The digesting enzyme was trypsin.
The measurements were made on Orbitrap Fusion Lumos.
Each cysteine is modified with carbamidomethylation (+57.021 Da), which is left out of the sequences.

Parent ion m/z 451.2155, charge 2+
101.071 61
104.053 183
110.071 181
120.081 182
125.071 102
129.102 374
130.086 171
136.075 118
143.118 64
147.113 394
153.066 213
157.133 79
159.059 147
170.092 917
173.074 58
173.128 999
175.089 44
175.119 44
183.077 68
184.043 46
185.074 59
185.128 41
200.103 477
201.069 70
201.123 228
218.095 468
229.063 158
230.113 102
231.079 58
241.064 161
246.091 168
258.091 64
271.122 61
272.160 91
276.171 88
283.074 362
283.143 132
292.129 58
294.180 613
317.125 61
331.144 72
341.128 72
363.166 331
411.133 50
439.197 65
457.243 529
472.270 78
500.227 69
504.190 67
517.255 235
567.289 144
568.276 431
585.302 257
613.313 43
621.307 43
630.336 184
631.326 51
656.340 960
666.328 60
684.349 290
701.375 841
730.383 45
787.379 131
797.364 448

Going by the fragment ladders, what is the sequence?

The precursor, m/z 451.2155 with charge state 2+, has neutral mass 900.416 Da.

Series: y; read from: C-terminus; start: water plus a proton (19.018):
y1 147.113: +128.095 = K
y2 294.180: +147.067 = F
y3 457.243: +163.063 = Y
y4 585.302: +128.059 = Q
y5 656.340: +71.038 = A
y6 787.379: +131.039 = M
Remainder from the last y ion to MH+: 114.04 = N

b fragments, read from the N-terminus, starting with one proton (1.007):
b2 246.091: +245.084 = a gap that could be M + N
b3 317.125: +71.034 = A

Result: NMAQYFK, 900.416 Da (calculated).

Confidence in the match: firm, 99%
Peaks accounted for: 147.11 is y1 +K; 294.18 is y2 +F; 457.24 is y3 +Y; 585.30 is y4 +Q; 656.34 is y5 +A; 787.38 is y6 +M; 246.09 is b2 +NM; 317.13 is b3 +A; 129.10 is y1-H2O; 130.09 is y1-NH3; 276.17 is y2-H2O; 567.29 is y4-H2O; 568.28 is y4-NH3; 229.06 is b2-NH3; 218.10 is a2; 331.14 is internal MAQ; 363.17 is internal AQY; 439.20 is internal QYF; 101.07 is immonium Q; 104.05 is immonium M; 120.08 is immonium F; 136.08 is immonium Y